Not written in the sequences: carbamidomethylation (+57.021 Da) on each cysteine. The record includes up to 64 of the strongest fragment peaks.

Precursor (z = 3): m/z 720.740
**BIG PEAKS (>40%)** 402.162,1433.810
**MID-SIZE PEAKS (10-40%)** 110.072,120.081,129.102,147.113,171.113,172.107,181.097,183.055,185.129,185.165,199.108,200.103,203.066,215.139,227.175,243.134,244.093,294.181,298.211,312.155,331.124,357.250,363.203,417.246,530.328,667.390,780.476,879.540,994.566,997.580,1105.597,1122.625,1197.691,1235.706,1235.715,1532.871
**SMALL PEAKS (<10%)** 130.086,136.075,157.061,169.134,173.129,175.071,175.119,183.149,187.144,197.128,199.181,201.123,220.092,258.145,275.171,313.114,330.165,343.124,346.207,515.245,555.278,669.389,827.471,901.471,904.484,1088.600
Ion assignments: y1 147.11; y2 275.17; y3 346.21; y4 417.25; y5 530.33; y6 667.39; y7 780.48; y8 879.54; y9 994.57; y10 1122.63; y11 1235.72; y13 1433.81; y14 1532.87; b2 203.07; b3 331.12; b4 402.16; b5 515.25; y1-H2O 129.10; y1-NH3 130.09; y2-NH3 258.15; y10-NH3 1105.60; b3-H2O 313.11; a2 175.07; internal-VP-CO 169.13; internal-PT-CO 171.11; internal-QA-CO 172.11; internal-PT-H2O 181.10; internal-AI 185.13; internal-TI-CO 187.14; internal-VP 197.13; internal-PT 199.11; internal-IL-CO 199.18; internal-QA 200.10; internal-TI 215.14; internal-IL 227.18; internal-DQ 244.09; internal-AIL 298.21; internal-PTIQD 555.28; immonium H 110.07
Peptide call: SDQAILVPTIQDVLHLAAQK
Estimated probability: 0.99
Other contenders: n/a
PTMs: none | Elemental formula: C96H162N26O30 | Share of listed intensity explained: 69% | Backbone bonds with an ion: 17 of 19 | Measured neutral mass: 2159.198 Da | Residues whose order the peaks leave open: S1-D2, P8-T9

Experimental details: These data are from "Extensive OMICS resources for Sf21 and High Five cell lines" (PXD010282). The study covers Spodoptera frugiperda and Trichoplusia ni. Experimental condition: strain: Sf21; material: cells; extract: tryptic peptides, high pH reversed-phase prefractionated; method: MaxQuant Andromeda peak list, HCD FTMS. The sample was digested using trypsin. Fragments with a clear isotope pattern were recalculated as singly charged ions.